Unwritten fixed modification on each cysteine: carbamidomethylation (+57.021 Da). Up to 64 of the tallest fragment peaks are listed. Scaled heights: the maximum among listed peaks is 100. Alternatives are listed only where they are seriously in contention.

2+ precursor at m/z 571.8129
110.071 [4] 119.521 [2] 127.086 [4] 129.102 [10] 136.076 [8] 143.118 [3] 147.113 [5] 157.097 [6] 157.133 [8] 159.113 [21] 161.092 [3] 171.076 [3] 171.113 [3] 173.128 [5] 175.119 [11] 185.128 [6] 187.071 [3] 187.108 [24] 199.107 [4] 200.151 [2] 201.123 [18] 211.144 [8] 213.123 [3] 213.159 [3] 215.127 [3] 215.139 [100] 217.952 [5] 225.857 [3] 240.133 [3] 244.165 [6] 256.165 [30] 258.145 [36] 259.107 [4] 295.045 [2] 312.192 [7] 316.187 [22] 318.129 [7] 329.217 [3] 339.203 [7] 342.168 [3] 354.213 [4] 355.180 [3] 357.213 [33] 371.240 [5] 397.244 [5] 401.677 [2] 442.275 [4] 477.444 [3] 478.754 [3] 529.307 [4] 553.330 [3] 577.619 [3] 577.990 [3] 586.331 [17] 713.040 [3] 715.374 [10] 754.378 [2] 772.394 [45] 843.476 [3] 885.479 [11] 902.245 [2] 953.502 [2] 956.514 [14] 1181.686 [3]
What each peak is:
a2 159.113
y1 175.119
b2 187.108
b3-H2O 240.133
b3 258.145
y3-NH3 354.213
y3 371.240
y4 442.275
y5 529.307
y6 586.331
y7 715.374
b9-H2O 754.378
y9 885.479
y10 956.514
Putative IDs:
- SVALGEGSAPVR (firm)
Chemical formula: C48H83N15O17 | Theoretical neutral mass: 1141.6091 Da | Error: +1.8 ppm | Intensity explained: 28% | Bonds covered: 8 of 11 | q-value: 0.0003 | From protein: Glutamate-rich WD repeat-containing protein 1 (A0A0F7SII3) | Location: 21-32 | Observed mass: 1141.611 Da

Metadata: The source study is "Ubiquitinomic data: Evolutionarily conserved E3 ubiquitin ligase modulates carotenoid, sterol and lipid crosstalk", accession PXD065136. The sample originates from Phaffia rhodozyma. The sample: strain: CBS 6938; material: cells; time: 12 h culture; extract: K-ε-GG ubiquitin remnant peptide enrichment. Cleavage enzyme: trypsin. Which instrument and fragmentation? Q Exactive HF-X and HCD.